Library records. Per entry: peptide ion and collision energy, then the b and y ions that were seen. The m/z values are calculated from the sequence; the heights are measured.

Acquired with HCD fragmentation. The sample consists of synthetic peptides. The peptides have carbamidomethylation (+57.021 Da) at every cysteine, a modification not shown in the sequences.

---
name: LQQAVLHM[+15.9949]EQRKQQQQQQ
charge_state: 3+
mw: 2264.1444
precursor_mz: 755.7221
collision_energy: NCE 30
peakList:
- [147.0764, 0.24, "y1+"]
- [242.1499, 1.00, "b2+"]
- [275.1350, 0.11, "y2+"]
- [370.2085, 0.26, "b3+"]
- [403.1936, 0.07, "y3+"]
- [441.2456, 0.14, "b4+"]
- [531.2521, 0.03, "y4+"]
- [540.3140, 0.10, "b5+"]
- [600.3156, 0.04, "y9++"]
- [738.3546, 0.15, "y11++"]
- [806.8841, 0.25, "y12++"]
- [863.4261, 0.32, "y13++"]
- [867.9570, 0.07, "b14++"]
- [912.9603, 0.30, "y14++"]
- [931.9863, 0.14, "b15++"]
- [948.4789, 0.53, "y15++"]
- [996.0156, 0.26, "b16++"]
- [1012.5082, 0.92, "y16++"]
- [1060.0449, 0.13, "b17++"]

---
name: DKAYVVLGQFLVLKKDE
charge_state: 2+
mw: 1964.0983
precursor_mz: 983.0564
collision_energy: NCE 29
peakList:
- [148.0604, 0.11, "y1+"]
- [244.1292, 0.33, "b2+"]
- [315.1663, 0.40, "b3+"]
- [391.1823, 1.00, "y3+"]
- [478.2296, 0.62, "b4+"]
- [519.2773, 0.89, "y4+"]
- [577.2980, 0.72, "b5+"]
- [632.3614, 0.79, "y5+"]
- [676.3665, 0.65, "b6+"]
- [731.4298, 0.34, "y6+"]
- [744.4453, 0.08, "y13++"]
- [789.4505, 0.67, "b7+"]
- [825.9769, 0.24, "y14++"]
- [844.5139, 0.15, "y7+"]
- [846.4720, 0.15, "b8+"]
- [852.0164, 0.44, "b15++"]
- [861.4955, 0.31, "y15++"]
- [909.5298, 0.48, "b16++"]
- [925.5429, 0.26, "y16++"]
- [974.5306, 0.78, "b9+"]
- [991.5823, 0.26, "y8+"]
- [1119.6409, 0.09, "y9+"]
- [1121.5990, 0.15, "b10+"]
- [1176.6624, 0.99, "y10+"]
- [1234.6830, 0.23, "b11+"]
- [1289.7463, 0.56, "y11+"]
- [1333.7515, 0.27, "b12+"]
- [1388.8148, 0.57, "y12+"]
- [1446.8356, 0.12, "b13+"]
- [1487.8832, 0.17, "y13+"]

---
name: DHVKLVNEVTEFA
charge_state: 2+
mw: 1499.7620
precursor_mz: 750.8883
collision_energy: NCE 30
peakList:
- [237.1234, 1.00, "y2+"]
- [253.0931, 0.58, "b2+"]
- [352.1616, 0.32, "b3+"]
- [366.1660, 0.07, "y3+"]
- [467.2137, 0.08, "y4+"]
- [468.2509, 0.26, "b8++"]
- [480.2565, 0.10, "b4+"]
- [517.7851, 0.32, "b9++"]
- [568.3090, 0.32, "b10++"]
- [575.3112, 0.10, "y10++"]
- [593.3406, 0.17, "b5+"]
- [632.8303, 0.39, "b11++"]
- [692.4090, 0.25, "b6+"]
- [706.3644, 0.09, "b12++"]
- [806.4519, 0.11, "b7+"]
- [935.4945, 0.28, "b8+"]
- [1034.5629, 0.40, "b9+"]
- [1135.6106, 0.10, "b10+"]
- [1149.6150, 0.04, "y10+"]
- [1248.6835, 0.05, "y11+"]
- [1264.6532, 0.27, "b11+"]

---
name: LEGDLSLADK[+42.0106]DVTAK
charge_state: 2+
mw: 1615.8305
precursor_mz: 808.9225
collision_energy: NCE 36
peakList:
- [147.1128, 0.28, "y1+"]
- [218.1499, 0.29, "y2+"]
- [243.1339, 1.00, "b2+"]
- [300.1554, 0.23, "b3+"]
- [319.1976, 0.63, "y3+"]
- [415.1823, 0.53, "b4+"]
- [418.2660, 0.49, "y4+"]
- [533.2930, 0.41, "y5+"]
- [615.2985, 0.02, "b6+"]
- [703.3985, 0.51, "y6+"]
- [818.4254, 0.49, "y7+"]
- [889.4625, 0.89, "y8+"]
- [1002.5466, 0.40, "y9+"]
- [1089.5786, 0.68, "y10+"]
- [1202.6627, 0.17, "y11+"]
- [1374.7111, 0.17, "y13+"]

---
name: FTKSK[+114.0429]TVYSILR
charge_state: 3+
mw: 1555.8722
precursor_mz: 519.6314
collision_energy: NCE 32
peakList:
- [175.1190, 0.09, "y1+"]
- [249.1234, 0.08, "b2+"]
- [288.2030, 0.08, "y2+"]
- [326.1949, 0.03, "y5++"]
- [353.6978, 0.01, "b5++"]
- [377.2183, 0.01, "b3+"]
- [401.2871, 0.11, "y3+"]
- [404.2216, 0.02, "b6++"]
- [453.7558, 0.02, "b7++"]
- [464.2504, 0.03, "b4+"]
- [488.3191, 0.58, "y4+"]
- [590.8379, 0.02, "y9++"]
- [651.3824, 1.00, "y5+"]
- [654.8853, 0.17, "y10++"]
- [705.4092, 0.18, "y11++"]
- [706.3882, 0.05, "b5+"]
- [750.4509, 0.18, "y6+"]
- [807.4359, 0.06, "b6+"]
- [851.4985, 0.12, "y7+"]
- [906.5043, 0.04, "b7+"]
- [1093.6365, 0.02, "y8+"]
- [1180.6685, 0.05, "y9+"]

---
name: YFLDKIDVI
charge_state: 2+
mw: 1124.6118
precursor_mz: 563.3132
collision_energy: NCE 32
peakList:
- [132.1019, 0.83, "y1+"]
- [231.1703, 0.21, "y2+"]
- [311.1390, 1.00, "b2+"]
- [539.2500, 0.12, "b4+"]
- [587.3763, 0.25, "y5+"]
- [667.3450, 0.08, "b5+"]
- [702.4033, 0.50, "y6+"]
- [780.4291, 0.21, "b6+"]
- [815.4873, 1.00, "y7+"]
- [895.4560, 0.79, "b7+"]
- [962.5557, 0.29, "y8+"]
- [994.5244, 0.25, "b8+"]

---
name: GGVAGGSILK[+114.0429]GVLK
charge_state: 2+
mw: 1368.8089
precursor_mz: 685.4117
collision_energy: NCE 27
peakList:
- [147.1128, 0.13, "y1+"]
- [214.1186, 0.51, "b3+"]
- [260.1969, 0.18, "y2+"]
- [285.1557, 0.24, "b4+"]
- [342.1772, 0.08, "b5+"]
- [359.2653, 0.02, "y3+"]
- [399.1987, 0.06, "b6+"]
- [416.2867, 0.36, "y4+"]
- [442.8000, 0.02, "y7++"]
- [486.2307, 0.05, "b7+"]
- [486.3160, 0.03, "y8++"]
- [514.8268, 0.05, "y9++"]
- [543.3375, 0.17, "y10++"]
- [578.8561, 0.66, "y11++"]
- [599.3148, 0.05, "b8+"]
- [628.3903, 0.21, "y12++"]
- [656.9010, 0.09, "y13++"]
- [658.4246, 0.29, "y5+"]
- [712.3988, 0.07, "b9+"]
- [771.5087, 0.39, "y6+"]
- [884.5928, 0.21, "y7+"]
- [954.5367, 0.15, "b10+"]
- [971.6248, 0.23, "y8+"]
- [1011.5582, 0.03, "b11+"]
- [1028.6462, 0.37, "y9+"]
- [1085.6677, 1.00, "y10+"]
- [1110.6266, 0.11, "b12+"]
- [1156.7048, 0.36, "y11+"]
- [1223.7107, 0.08, "b13+"]

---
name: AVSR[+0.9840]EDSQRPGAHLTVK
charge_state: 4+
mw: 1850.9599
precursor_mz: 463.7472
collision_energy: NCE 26
peakList:
- [147.1128, 0.04, "y1+"]
- [171.1128, 0.23, "b2+"]
- [246.1812, 0.01, "y2+"]
- [258.1448, 0.01, "b3+"]
- [347.2289, 0.03, "y3+"]
- [398.5632, 0.06, "y11+++"]
- [411.7452, 0.03, "y8++"]
- [436.9055, 0.03, "y12+++"]
- [460.3130, 0.03, "y4+"]
- [479.9197, 0.08, "y13+++"]
- [489.7958, 0.03, "y9++"]
- [532.2814, 0.02, "y14+++"]
- [544.2726, 0.02, "b5+"]
- [553.8251, 0.04, "y10++"]
- [561.2921, 0.16, "y15+++"]
- [594.3149, 0.02, "y16+++"]
- [597.3411, 0.14, "y11++"]
- [654.8546, 0.34, "y12++"]
- [719.3759, 1.00, "y13++"]
- [822.4832, 0.03, "y8+"]

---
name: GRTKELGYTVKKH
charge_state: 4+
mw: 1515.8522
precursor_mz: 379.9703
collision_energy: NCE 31
peakList:
- [156.0768, 1.00, "y1+"]
- [158.0924, 0.04, "b3++"]
- [171.1165, 0.04, "y4+++"]
- [206.6370, 0.03, "y3++"]
- [214.1299, 0.23, "b2+"]
- [222.1399, 0.04, "b4++"]
- [256.1712, 0.06, "y4++"]
- [278.1607, 0.09, "y7+++"]
- [284.1717, 0.18, "y2+"]
- [286.6612, 0.33, "b5++"]
- [306.6950, 0.16, "y5++"]
- [315.1775, 0.16, "b3+"]
- [315.8554, 0.01, "y8+++"]
- [343.2032, 0.44, "b6++"]
- [371.7140, 0.11, "b7++"]
- [388.2267, 0.10, "y6++"]
- [412.2667, 0.33, "y3+"]
- [416.7374, 0.51, "y7++"]
- [443.2725, 0.41, "b4+"]
- [453.2456, 0.13, "b8++"]
- [454.6015, 0.10, "b12+++"]
- [473.2794, 0.23, "y8++"]
- [503.7694, 0.05, "b9++"]
- [511.3351, 0.14, "y4+"]
- [537.8007, 0.04, "y9++"]
- [572.3151, 0.16, "b5+"]
- [612.3828, 0.16, "y5+"]
- [685.3992, 0.02, "b6+"]
- [742.4206, 0.03, "b7+"]
- [775.4461, 0.02, "y6+"]
- [832.4676, 0.07, "y7+"]
- [905.4839, 0.01, "b8+"]

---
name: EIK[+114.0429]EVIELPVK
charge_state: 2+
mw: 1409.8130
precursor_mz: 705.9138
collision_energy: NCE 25
peakList:
- [147.1128, 0.10, "y1+"]
- [243.1339, 0.06, "b2+"]
- [246.1812, 0.03, "y2+"]
- [343.2340, 0.60, "y3+"]
- [456.3181, 0.30, "y4+"]
- [485.2718, 0.22, "b3+"]
- [584.8505, 1.00, "y9++"]
- [585.3607, 0.75, "y5+"]
- [614.3144, 0.05, "b4+"]
- [641.3925, 0.10, "y10++"]
- [698.4447, 0.50, "y6+"]
- [713.3828, 0.11, "b5+"]
- [797.5131, 0.43, "y7+"]
- [826.4669, 0.11, "b6+"]
- [926.5557, 0.69, "y8+"]
- [955.5095, 0.06, "b7+"]
- [1068.5935, 0.10, "b8+"]
- [1168.6936, 0.17, "y9+"]
- [1264.7147, 0.03, "b10+"]

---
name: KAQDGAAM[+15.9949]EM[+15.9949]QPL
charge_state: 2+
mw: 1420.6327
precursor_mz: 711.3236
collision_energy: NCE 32
peakList:
- [132.1019, 0.04, "y1+"]
- [200.1394, 0.02, "b2+"]
- [229.1547, 1.00, "y2+"]
- [328.1979, 0.04, "b3+"]
- [357.2133, 0.02, "y3+"]
- [395.1816, 0.02, "b8++"]
- [443.2249, 0.05, "b4+"]
- [459.7029, 0.09, "b9++"]
- [500.2463, 0.01, "b5+"]
- [533.2206, 0.06, "b10++"]
- [571.2834, 0.07, "b6+"]
- [597.2499, 0.02, "b11++"]
- [642.3206, 0.08, "b7+"]
- [789.3560, 0.08, "b8+"]
- [918.3986, 0.10, "b9+"]
- [1065.4340, 0.08, "b10+"]
- [1193.4926, 0.17, "b11+"]

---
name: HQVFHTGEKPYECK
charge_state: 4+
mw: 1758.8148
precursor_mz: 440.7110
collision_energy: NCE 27
peakList:
- [147.1128, 0.19, "y1+"]
- [266.1248, 0.30, "b2+"]
- [307.1435, 0.44, "y2+"]
- [325.1639, 0.48, "b5++"]
- [348.6547, 0.70, "y5++"]
- [365.1932, 0.33, "b3+"]
- [375.6877, 0.15, "b6++"]
- [387.8648, 0.07, "b10+++"]
- [404.1985, 0.04, "b7++"]
- [412.7022, 0.07, "y6++"]
- [416.8608, 0.15, "y10+++"]
- [468.7198, 0.26, "b8++"]
- [477.2235, 0.07, "y7++"]
- [485.2335, 0.07, "b12+++"]
- [498.9064, 0.11, "y12+++"]
- [505.7342, 0.37, "y8++"]
- [512.2616, 0.67, "b4+"]
- [532.7672, 0.22, "b9++"]
- [538.5770, 0.33, "b13+++"]
- [541.5926, 0.07, "y13+++"]
- [556.2581, 1.00, "y9++"]
- [599.2494, 0.37, "y4+"]
- [624.7875, 0.19, "y10++"]
- [649.3205, 0.07, "b5+"]
- [696.3021, 0.74, "y5+"]
- [698.3217, 0.15, "y11++"]
- [824.3971, 0.07, "y6+"]

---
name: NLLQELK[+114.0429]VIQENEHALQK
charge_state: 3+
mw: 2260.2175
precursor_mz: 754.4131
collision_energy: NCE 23
peakList:
- [147.1128, 0.04, "y1+"]
- [228.1343, 0.44, "b2+"]
- [275.1714, 0.03, "y2+"]
- [341.2183, 0.30, "b3+"]
- [388.2554, 0.02, "y3+"]
- [420.2221, 0.01, "y7++"]
- [459.2926, 0.03, "y4+"]
- [469.2769, 0.05, "b4+"]
- [484.7434, 0.01, "y8++"]
- [548.7727, 0.06, "y9++"]
- [583.3506, 0.02, "b9++"]
- [596.3515, 0.04, "y5+"]
- [598.3195, 0.07, "b5+"]
- [605.3148, 0.07, "y10++"]
- [654.8489, 0.07, "y11++"]
- [711.4036, 0.06, "b6+"]
- [725.3940, 0.02, "y6+"]
- [775.9179, 0.13, "y12++"]
- [832.4600, 0.17, "y13++"]
- [833.4440, 0.06, "b13++"]
- [839.4370, 0.04, "y7+"]
- [896.9813, 0.37, "y14++"]
- [901.9734, 0.03, "b14++"]
- [937.4919, 0.03, "b15++"]
- [961.0105, 0.86, "y15++"]
- [968.4796, 0.06, "y8+"]
- [994.0340, 0.03, "b16++"]
- [1017.5526, 1.00, "y16++"]
- [1052.6099, 0.04, "b8+"]
- [1058.0632, 0.05, "b17++"]
- [1096.5382, 0.07, "y9+"]
- [1165.6940, 0.03, "b9+"]
- [1209.6222, 0.03, "y10+"]
- [1308.6907, 0.02, "y11+"]

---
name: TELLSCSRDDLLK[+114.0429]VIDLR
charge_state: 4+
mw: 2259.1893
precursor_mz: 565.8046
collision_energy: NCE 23
peakList:
- [175.1190, 0.02, "y1+"]
- [231.0975, 0.52, "b2+"]
- [258.6606, 0.01, "y4++"]
- [288.2030, 0.17, "y2+"]
- [308.1949, 0.02, "y5++"]
- [344.1816, 0.12, "b3+"]
- [403.2299, 0.08, "y3+"]
- [429.2638, 0.13, "y6++"]
- [457.2657, 0.03, "b4+"]
- [485.8058, 0.02, "y7++"]
- [490.6193, 0.01, "y11+++"]
- [516.3140, 0.24, "y4+"]
- [542.3478, 0.01, "y8++"]
- [544.2977, 0.01, "b5+"]
- [549.2786, 0.08, "b13+++"]
- [572.9736, 0.06, "y13+++"]
- [582.3015, 0.06, "b14+++"]
- [589.2614, 0.03, "b10++"]
- [601.9843, 0.20, "y14+++"]
- [615.3824, 0.24, "y5+"]
- [639.6790, 0.32, "y15+++"]
- [645.8033, 0.08, "b11++"]
- [658.3384, 0.05, "b16+++"]
- [677.3736, 1.00, "y16+++"]
- [702.3454, 0.07, "b12++"]
- [720.3878, 0.07, "y17+++"]
- [735.4254, 0.03, "y11++"]
- [823.4143, 0.04, "b13++"]
- [857.5203, 0.05, "y6+"]
- [858.9567, 0.02, "y13++"]
- [872.9485, 0.03, "b14++"]
- [902.4727, 0.12, "y14++"]
- [1290.5995, 0.02, "b11+"]